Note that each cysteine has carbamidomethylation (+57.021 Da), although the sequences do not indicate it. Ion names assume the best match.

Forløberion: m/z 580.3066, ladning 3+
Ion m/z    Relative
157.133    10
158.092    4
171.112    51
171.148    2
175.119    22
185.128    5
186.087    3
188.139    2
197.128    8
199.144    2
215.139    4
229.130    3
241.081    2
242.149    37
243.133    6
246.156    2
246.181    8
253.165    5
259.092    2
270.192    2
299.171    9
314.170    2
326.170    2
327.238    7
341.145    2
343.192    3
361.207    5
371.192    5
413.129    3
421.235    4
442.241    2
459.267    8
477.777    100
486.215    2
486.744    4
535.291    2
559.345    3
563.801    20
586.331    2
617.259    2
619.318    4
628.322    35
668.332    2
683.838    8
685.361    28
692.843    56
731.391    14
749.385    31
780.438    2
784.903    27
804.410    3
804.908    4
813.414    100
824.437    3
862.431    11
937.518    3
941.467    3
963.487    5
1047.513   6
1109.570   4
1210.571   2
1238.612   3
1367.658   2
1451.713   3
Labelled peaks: y1 +R 175.12, y2 +A 246.16, y4 +NV 459.27, y6 +PE 685.36, y7^2 +R 421.24, y8^2 +L 477.78, y9^2 +D 535.29, y10^2 +G 563.80, y11^2 +E 628.32, y12^2 +E 692.84, y13^2 +L 749.39, y14^2 +A 784.90, y15^2 +G 813.41, b2 +IG 171.11, b3 +A 242.15, y1-NH3 158.09, y2-NH3 229.13, y4-NH3 442.24, y6-NH3 668.33, y7-NH3 824.44, y8-NH3 937.52, y10-NH3 1109.57, y11-NH3 1238.61, y11-H2O^2 619.32, y12-NH3 1367.66, y12-H2O^2 683.84, y15-H2O^2 804.41, y15-NH3^2 804.91, int. AL-CO 157.13, int. AL 185.13, int. LE-CO 215.14, int. EE-H2O 241.08, int. LE 243.13, int. EE 259.09, int. LR 270.19, int. ALE 314.17, int. PEN 341.15, int. GALE 371.19
Top hit: IGALEEGDLRPENVAR (prob. 99%)
Mods: none
Calculated monoisotopic mass: 1737.9010 Da
Error: -1.7 ppm
Bonds covered: 13 of 15
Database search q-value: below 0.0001
Measured neutral mass: 1737.898 Da
Apparently also in the isolation window: LGQMGDVVDVK (2+), giving y2 246.18, b3 299.17, y3 361.21, y5 559.35, y7 731.39, y8 862.43, y10 1047.51

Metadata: The study's record names Alteromonas macleodii and Ruegeria pomeroyi DSS-3. Sample details: strain: DSS-3; material: cells; medium: acetate. Proteins were cut into peptides with trypsin. The instrument in this experiment was Orbitrap Fusion.